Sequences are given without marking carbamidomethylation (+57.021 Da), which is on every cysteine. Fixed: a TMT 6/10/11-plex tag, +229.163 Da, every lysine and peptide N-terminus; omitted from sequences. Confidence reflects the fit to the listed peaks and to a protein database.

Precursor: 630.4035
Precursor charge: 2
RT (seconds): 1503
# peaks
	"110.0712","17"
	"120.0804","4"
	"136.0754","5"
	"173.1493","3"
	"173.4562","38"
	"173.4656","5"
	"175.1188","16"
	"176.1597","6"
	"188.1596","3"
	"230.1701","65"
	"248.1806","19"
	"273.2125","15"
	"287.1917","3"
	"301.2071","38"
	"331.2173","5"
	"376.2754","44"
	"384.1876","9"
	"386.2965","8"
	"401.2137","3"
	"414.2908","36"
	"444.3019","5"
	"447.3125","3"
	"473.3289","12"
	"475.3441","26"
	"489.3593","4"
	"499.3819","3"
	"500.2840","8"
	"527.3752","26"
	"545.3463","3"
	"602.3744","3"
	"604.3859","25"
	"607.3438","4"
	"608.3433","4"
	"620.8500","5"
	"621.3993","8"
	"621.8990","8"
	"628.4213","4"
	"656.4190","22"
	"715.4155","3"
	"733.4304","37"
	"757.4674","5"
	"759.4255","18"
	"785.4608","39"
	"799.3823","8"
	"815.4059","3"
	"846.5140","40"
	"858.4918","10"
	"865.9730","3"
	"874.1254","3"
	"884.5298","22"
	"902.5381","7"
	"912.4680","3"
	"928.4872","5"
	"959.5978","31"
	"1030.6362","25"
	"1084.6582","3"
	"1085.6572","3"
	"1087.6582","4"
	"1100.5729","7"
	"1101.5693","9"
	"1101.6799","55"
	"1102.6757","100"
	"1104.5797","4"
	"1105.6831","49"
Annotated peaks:
  230.1701 tag ion
  273.2125 a1
  301.2071 b1
  376.2754 y1
  386.2965 a2
  414.2908 b2
  475.3441 y2
  499.3819 a3
  527.3752 b3
  604.3859 y3
  621.3993 prec-18(2+)
  621.8990 prec-18(2+)+i
  628.4213 a4
  656.4190 b4
  715.4155 y4-18
  733.4304 y4
  757.4674 a5
  785.4608 b5
  846.5140 y5
  884.5298 b6
  959.5978 y6
Proposed peptides:
- ALLEEVK [confident, 99%]
Calculated mass: 1258.7902 Da | Error: +1.8 ppm | Intensity explained: 50% | Cleavages seen: 6 of 6 | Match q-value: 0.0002 | From protein: KIF-binding protein (KIFBP, Q96EK5) | Neutral mass: 1258.792 Da | Order taken from the database: none

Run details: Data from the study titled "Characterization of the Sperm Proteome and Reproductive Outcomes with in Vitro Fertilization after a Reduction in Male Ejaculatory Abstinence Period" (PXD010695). Material from Homo sapiens was analysed. Proteolytic enzyme: trypsin. How were the spectra acquired? On Orbitrap Fusion, using HCD.